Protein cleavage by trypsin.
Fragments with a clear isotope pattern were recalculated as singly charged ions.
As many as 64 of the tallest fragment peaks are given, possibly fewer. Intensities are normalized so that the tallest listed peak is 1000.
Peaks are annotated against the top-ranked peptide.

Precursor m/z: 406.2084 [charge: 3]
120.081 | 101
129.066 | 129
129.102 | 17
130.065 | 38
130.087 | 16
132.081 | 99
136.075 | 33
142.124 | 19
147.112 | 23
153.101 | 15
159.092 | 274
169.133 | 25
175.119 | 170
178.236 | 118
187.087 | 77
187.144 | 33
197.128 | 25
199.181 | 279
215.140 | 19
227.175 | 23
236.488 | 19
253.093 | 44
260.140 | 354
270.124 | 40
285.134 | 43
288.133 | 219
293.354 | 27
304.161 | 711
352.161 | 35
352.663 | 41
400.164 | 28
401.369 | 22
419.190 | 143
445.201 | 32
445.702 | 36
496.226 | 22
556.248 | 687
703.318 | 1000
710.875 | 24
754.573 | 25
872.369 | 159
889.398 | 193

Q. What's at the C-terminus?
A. Arginine [R].

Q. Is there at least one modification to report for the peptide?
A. None.

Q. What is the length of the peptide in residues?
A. It contains 9 residues.

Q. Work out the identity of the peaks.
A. y5 703.318; y2 304.161; y4 556.248; int TW-CO 260.140; a2 199.181; W immonium 159.092; int TW 288.133; y6 889.398; y1 175.119; y6-NH3 872.369; y3 419.190; F immonium 120.081; int HD 253.093; int FH 285.134; int TW-H2O 270.124; y5^2+ 352.161; int LT-CO 187.144; y6^2+ 445.201; int FHD 400.164; int LT-H2O 197.128; b2 227.175; int LT 215.140

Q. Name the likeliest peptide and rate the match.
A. LLTWFHDER
Probability: 99%

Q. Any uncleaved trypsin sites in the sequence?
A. Zero missed sites.

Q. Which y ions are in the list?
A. y1, y2, y3, y4, y5 and y6.

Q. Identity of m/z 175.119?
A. m/z 175.119 represents y1, namely the last residue (R), charge 1+.